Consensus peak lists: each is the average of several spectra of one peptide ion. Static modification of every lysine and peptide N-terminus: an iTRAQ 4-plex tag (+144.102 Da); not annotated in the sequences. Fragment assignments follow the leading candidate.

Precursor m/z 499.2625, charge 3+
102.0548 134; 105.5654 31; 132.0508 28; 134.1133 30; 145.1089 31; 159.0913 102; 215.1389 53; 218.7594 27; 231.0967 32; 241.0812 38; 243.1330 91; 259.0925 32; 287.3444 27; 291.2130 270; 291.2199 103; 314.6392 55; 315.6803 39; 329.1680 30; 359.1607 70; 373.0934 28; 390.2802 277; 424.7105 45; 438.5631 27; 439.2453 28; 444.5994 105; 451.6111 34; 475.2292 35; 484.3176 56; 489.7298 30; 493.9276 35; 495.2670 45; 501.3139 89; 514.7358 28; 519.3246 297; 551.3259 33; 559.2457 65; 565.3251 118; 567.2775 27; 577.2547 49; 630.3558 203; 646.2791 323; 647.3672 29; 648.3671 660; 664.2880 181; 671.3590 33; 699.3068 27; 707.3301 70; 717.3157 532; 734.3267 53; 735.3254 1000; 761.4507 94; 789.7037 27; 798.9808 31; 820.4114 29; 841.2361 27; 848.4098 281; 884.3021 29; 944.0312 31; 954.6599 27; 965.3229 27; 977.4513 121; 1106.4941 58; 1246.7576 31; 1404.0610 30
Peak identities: 102.05 = imm E; 145.11 = intact tag; 215.14 = int IE-CO; 231.10 = int EE-CO; 241.08 = int EE-H2O; 243.13 = int IE; 259.09 = int EE; 291.21 = y1; 315.68 = y4-H2O^2+; 390.28 = y2; 495.27 = y8-NH3^2+; 501.31 = y3-H2O; 519.32 = y3; 559.25 = b4-H2O; 577.25 = b4; 630.36 = y4-H2O; 646.28 = b5-H2O; 648.37 = y4; 664.29 = b5; 707.33 = a6; 717.32 = b6-H2O; 735.33 = b6; 761.45 = y5; 820.41 = a7; 848.41 = b7; 977.45 = b8; 1106.49 = b9
Matches:
#1 SEESSAIEEVK, very high, 99%
Calculated mass: 1494.7657 Da
Share of listed intensity explained: 77%
Stretches of unproven order: S1-S4

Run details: Organism(s): Plasmodium falciparum. Fragmentation by HCD.